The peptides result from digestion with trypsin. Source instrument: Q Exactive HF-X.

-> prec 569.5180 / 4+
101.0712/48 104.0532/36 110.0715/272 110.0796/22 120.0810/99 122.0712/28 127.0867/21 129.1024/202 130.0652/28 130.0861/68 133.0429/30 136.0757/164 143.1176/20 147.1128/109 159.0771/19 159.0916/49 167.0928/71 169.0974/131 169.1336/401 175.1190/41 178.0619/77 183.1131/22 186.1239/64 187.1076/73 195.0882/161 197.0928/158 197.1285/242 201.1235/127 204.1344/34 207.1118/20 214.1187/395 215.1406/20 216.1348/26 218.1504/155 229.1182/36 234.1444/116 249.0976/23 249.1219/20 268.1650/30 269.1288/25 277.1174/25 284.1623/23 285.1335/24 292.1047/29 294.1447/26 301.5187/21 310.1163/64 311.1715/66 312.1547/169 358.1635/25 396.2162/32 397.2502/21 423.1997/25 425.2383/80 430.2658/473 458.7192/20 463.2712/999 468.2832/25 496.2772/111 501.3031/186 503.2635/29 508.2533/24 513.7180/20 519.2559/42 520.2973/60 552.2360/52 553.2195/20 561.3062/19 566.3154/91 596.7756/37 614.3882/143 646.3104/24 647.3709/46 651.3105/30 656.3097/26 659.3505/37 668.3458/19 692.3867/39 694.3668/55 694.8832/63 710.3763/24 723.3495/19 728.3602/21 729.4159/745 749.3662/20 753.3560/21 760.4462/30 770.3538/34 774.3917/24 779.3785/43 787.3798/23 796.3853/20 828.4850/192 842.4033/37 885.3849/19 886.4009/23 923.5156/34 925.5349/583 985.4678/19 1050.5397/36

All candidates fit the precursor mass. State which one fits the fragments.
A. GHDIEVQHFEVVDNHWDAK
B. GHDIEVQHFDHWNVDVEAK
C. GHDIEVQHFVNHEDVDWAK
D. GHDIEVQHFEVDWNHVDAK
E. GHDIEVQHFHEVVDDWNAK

A
Matches (b and y ions) = 17 for A, 10 for B, 10 for C, 12 for D and 9 for E.

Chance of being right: 99%
Matched peaks: 147.1128: y1+; 218.1504: y2+; 167.0928: y3++; 519.2559: y4+; 656.3097: y5+; 770.3538: y6+; 885.3849: y7+; 195.0882: b2+; 310.1163: b3+; 423.1997: b4+; 552.2360: b5+; 651.3105: b6+; 779.3785: b7+; 458.7192: b8++; 596.7756: b10++; 646.3104: b11++; 753.3560: b13++; 129.1024: y1-H2O+; 130.0861: y1-NH3+; 201.1235: y2-NH3+; 292.1047: b3-H2O+; 101.0712: immonium Q; 110.0715: immonium H; 120.0810: immonium F; 159.0916: immonium W